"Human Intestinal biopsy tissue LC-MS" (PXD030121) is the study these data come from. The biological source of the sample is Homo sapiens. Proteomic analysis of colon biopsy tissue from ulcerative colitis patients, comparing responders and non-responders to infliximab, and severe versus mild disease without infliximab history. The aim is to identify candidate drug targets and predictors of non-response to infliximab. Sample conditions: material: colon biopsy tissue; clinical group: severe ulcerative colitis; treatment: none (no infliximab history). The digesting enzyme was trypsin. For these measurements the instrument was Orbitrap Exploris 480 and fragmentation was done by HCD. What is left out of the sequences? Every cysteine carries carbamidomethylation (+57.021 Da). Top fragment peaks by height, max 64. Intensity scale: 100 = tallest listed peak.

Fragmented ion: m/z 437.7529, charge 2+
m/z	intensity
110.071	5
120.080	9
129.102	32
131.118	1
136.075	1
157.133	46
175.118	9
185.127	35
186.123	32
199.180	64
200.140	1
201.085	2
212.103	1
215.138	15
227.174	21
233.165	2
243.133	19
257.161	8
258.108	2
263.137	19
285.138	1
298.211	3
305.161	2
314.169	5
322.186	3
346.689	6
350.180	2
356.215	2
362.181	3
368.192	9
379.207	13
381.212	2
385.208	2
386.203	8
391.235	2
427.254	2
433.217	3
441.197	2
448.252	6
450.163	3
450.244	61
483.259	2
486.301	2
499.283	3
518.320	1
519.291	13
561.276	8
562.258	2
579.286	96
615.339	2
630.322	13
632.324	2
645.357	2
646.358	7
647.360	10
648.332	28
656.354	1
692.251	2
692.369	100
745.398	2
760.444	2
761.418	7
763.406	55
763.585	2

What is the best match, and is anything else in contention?
LLEAGKPF
Match confidence: secure
Next best: nothing close

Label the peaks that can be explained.
120.080 → imm F
199.180 → a2
227.174 → b2
257.161 → AGK internal
258.108 → EAG internal
263.137 → y2
314.169 → LEA internal
356.215 → b3
381.212 → y7²⁺
386.203 → EAGK internal
391.235 → y3
427.254 → b4
448.252 → y4
519.291 → y5
630.322 → y6-H2O
648.332 → y6
761.418 → y7

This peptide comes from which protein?
Short/branched chain specific acyl-CoA dehydrogenase, mitochondrial (ACADSB, P45954), residues 356 to 363.